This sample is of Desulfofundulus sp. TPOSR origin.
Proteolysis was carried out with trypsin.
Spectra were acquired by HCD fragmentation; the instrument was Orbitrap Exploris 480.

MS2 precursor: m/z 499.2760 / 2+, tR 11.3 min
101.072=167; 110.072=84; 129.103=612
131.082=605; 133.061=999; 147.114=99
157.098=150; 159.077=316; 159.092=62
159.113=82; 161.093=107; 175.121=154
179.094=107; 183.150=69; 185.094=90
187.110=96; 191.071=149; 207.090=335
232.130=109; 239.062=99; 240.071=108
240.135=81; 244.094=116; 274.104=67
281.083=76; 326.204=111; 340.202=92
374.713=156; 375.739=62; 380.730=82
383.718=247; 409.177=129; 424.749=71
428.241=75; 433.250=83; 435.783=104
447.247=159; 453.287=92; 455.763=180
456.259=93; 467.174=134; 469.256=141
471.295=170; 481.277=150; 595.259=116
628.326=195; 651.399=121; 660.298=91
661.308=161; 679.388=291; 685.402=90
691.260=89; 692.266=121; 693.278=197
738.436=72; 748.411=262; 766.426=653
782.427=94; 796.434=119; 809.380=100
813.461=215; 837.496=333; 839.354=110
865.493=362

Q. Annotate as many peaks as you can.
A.
101.072 imm(Q)
133.061 y1
157.098 a2
185.094 b2
232.130 y2
340.202 b6²⁺
374.713 b7-H2O²⁺
383.718 b7²⁺
433.250 b8²⁺
447.247 y8-NH3²⁺
455.763 y8²⁺
469.256 b4
651.399 a6
679.388 b6
685.402 y6
748.411 b7-H2O
766.426 b7
796.434 y7-NH3
813.461 y7
837.496 a8
865.493 b8

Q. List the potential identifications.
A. SPQRPISVN
P(correct): 0.99

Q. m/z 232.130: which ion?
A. At m/z 232.130 the ion is y2, which denotes the last 2 residues (VN), charge 1+.

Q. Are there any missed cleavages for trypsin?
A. Zero.

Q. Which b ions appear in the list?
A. b2, b4, b6, b7 and b8.